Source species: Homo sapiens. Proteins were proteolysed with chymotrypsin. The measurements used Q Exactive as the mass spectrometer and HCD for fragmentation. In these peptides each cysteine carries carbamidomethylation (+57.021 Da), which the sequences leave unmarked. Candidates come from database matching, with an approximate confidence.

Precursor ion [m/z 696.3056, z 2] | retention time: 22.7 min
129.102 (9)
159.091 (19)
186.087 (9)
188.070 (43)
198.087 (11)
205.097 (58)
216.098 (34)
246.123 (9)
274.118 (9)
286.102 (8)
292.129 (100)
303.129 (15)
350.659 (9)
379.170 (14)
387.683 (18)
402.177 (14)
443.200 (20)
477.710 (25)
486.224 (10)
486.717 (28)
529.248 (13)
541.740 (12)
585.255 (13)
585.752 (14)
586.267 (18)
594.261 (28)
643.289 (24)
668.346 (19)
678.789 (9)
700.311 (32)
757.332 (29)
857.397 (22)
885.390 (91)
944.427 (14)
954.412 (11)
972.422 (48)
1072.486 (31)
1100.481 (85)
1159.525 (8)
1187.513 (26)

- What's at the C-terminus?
  Tryptophan, written W.

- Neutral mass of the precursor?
  Multiplying (m/z − 1.00728) by 2 gives a neutral mass of 1390.597 Da.

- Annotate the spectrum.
  205.097 y1, 292.129 y2, 529.248 b7, 586.267 b8, 643.289 b9, 700.311 b10, 350.659 b10^2, 757.332 b11, 379.170 b11^2, 885.390 b12, 443.200 b12^2, 972.422 b13, 486.717 b13^2, 1100.481 b14, 1187.513 b15, 594.261 b15^2, 274.118 y2-H2O, 402.177 y3-H2O, 954.412 b13-H2O, 477.710 b13-H2O^2, 541.740 b14-H2O^2, 585.255 b15-H2O^2, 585.752 b15-NH3^2, 857.397 a12, 944.427 a13, 1072.486 a14, 1159.525 a15, 186.087 internal GQ, 198.087 internal QS-H2O, 216.098 internal QS, 303.129 internal SQS, 159.091 Imm-W

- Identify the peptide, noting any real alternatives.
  {"RGSGGGGGGGGQSQSW": 0.99}